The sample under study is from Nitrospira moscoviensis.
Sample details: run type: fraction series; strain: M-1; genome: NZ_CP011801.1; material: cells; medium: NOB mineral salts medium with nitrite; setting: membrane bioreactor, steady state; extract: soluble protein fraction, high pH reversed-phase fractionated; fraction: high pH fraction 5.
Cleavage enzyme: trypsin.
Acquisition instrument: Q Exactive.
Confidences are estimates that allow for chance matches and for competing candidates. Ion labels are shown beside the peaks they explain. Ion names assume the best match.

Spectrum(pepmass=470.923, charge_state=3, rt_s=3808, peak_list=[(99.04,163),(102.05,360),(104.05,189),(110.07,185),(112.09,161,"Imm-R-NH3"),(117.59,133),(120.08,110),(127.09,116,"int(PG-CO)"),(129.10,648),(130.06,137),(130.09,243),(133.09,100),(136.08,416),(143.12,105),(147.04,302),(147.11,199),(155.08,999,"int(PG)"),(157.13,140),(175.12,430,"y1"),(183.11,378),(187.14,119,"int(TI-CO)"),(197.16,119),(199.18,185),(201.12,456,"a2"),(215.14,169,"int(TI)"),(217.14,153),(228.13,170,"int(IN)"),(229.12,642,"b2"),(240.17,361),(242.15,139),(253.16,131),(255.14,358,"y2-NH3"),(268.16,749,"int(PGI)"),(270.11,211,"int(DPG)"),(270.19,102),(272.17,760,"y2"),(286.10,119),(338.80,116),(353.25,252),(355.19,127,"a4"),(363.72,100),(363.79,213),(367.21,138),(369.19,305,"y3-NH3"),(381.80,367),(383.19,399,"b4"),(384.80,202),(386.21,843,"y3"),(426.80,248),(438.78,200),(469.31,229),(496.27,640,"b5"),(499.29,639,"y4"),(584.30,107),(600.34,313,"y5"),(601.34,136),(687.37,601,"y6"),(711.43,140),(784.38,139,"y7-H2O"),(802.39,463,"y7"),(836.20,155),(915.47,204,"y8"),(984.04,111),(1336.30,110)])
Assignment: IDPGIIDSTINPR
Confidence in the match: 0.99
Other candidates: none
Modified residues: none
Formula: C61H103N17O21
Calculated monoisotopic mass: 1409.7514 Da
Share of listed intensity explained: 56%
Cleavages seen: 10 of 12
Protein's organism: Nitrospira moscoviensis
Precursor neutral mass: 1409.747 Da
Residues whose order the peaks leave open: I1-D2, P3-G4